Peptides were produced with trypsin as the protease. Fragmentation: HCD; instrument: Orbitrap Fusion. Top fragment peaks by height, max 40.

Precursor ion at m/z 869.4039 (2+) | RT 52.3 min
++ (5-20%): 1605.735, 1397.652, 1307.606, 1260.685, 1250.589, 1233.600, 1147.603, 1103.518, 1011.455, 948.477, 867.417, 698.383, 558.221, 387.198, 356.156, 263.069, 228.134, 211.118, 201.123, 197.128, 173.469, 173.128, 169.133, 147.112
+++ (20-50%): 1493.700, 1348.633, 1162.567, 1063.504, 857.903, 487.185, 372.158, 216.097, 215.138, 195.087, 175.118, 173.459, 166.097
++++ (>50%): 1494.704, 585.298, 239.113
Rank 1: ELM(+15.99)DAVDSYIPTPDR
Chance of being right: 0.99
Monoisotopic mass: 1736.7927 Da | Mass error: +0.3 ppm | Share of listed intensity explained: 37% | Cleavages seen: 9 of 14 | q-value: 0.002 | Specificity: one end was not made by the enzyme | Order not shown by the fragments: E1-M3, S8-Y9, P11-T12, P13-D14
Fragment annotation: 585.298 [y5], 1063.504 [y9], 487.185 [b4-H2O], 175.118 [y1], 1162.567 [y10], 1348.633 [y12], 372.158 [b3-H2O], 215.138 [a2], 558.221 [b5-H2O], 948.477 [y8], 387.198 [y3], 698.383 [y6], 1233.600 [y11]